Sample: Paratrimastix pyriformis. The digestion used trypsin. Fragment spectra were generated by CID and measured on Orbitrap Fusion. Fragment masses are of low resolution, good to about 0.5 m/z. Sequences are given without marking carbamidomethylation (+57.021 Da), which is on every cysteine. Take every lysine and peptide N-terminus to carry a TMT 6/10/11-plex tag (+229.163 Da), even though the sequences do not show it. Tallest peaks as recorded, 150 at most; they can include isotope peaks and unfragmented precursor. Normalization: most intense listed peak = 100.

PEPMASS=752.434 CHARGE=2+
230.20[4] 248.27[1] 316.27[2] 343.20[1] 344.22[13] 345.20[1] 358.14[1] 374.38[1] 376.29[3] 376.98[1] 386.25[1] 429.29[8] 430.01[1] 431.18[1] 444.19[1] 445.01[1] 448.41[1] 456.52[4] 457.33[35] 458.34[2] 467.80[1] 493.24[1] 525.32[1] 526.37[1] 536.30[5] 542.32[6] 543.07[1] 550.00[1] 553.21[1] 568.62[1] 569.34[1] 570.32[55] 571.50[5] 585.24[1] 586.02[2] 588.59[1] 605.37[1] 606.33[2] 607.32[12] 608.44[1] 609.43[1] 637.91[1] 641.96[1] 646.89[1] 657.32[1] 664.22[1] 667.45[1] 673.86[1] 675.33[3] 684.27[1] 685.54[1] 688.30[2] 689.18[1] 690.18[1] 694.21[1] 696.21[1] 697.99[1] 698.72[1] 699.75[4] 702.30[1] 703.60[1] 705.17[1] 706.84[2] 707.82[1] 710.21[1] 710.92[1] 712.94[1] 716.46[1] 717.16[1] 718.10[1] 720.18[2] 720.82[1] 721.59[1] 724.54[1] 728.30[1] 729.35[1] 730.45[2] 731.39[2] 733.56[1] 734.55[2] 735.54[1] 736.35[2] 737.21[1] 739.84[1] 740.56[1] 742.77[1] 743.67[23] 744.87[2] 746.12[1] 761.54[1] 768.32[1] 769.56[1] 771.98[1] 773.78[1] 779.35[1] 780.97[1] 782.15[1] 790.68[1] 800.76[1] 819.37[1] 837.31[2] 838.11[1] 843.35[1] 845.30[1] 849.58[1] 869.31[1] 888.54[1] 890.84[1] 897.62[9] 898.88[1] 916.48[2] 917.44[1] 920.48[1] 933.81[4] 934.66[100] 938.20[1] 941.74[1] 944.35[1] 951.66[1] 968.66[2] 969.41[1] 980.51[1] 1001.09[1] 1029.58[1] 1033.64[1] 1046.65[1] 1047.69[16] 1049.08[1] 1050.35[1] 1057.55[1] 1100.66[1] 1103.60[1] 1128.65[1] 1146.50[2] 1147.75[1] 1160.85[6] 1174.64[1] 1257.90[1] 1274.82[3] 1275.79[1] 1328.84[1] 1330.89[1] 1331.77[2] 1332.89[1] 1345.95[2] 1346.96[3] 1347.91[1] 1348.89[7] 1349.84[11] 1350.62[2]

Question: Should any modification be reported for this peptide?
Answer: The answer is no.

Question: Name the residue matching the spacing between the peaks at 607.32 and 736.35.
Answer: The spacing of 129.03 matches glutamate (E), whose residue mass is 129.04.

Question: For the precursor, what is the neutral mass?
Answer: (m/z − 1.00728) × 2 = 1502.853 Da.

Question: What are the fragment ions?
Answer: y1 376.29, y2 536.30, y3 607.32, y4 736.35, y6 934.66, y7 1047.69, y8 1160.85, b1 344.22, b2 457.33, b3 570.32, b6 897.62, b7 968.66, a1 316.27, a2 429.29, a3 542.32, prec-H2O++ 743.67, b2 iso1 458.34, b3 iso1 571.50, y3 iso1 608.44, y4 iso1 737.21

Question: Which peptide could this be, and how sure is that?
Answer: NLLPTEACK [confident, 99%]